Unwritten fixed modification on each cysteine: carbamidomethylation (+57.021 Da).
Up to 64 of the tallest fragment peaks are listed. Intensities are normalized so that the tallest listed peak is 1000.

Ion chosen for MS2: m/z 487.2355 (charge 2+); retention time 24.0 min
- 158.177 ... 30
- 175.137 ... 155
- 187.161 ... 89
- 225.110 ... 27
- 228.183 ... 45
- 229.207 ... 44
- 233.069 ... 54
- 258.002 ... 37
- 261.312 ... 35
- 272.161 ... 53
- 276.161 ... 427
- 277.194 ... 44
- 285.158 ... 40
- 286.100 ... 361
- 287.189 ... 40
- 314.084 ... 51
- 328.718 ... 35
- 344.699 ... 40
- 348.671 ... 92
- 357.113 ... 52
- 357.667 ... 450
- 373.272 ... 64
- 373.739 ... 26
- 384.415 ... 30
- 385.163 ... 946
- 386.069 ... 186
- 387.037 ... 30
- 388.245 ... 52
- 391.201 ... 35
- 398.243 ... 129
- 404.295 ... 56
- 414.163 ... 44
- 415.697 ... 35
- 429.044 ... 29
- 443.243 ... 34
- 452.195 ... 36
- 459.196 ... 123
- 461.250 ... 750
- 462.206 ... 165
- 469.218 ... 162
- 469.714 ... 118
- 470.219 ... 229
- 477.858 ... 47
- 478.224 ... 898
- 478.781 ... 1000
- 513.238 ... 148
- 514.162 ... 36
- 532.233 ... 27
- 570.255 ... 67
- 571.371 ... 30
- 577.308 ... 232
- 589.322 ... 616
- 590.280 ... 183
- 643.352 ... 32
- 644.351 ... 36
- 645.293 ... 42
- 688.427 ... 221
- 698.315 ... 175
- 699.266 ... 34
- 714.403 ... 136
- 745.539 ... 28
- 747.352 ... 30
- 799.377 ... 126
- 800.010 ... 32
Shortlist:
- [+27.9949]-AGEVQGQTR	probable
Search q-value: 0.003 | Source protein: Tr-type G domain-containing protein (AB1Y20_019518, A0AB34JRC3) | Protein positions: 135-143 | Neutral mass: 972.456 Da
Fragment ions: {"276.16": "y2", "461.25": "y4", "589.32": "y5", "344.70": "y6++", "286.10": "b3", "385.16": "b4", "513.24": "b5", "570.26": "b6", "698.32": "b7", "799.38": "b8", "443.24": "y4-H2O", "478.22": "parent-H2O++", "285.16": "int(VQG)"}

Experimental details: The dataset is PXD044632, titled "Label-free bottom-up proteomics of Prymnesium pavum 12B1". Biological source: Prymnesium parvum. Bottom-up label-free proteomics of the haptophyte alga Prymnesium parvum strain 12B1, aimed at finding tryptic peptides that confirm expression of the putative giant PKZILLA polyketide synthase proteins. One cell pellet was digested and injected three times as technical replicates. Experimental condition: strain: 12B1; material: lyophilized cell pellet; extract: tryptic peptides (urea/SDS lysate). The protease here was trypsin. Spectra were acquired by CID fragmentation; the instrument was Orbitrap Fusion.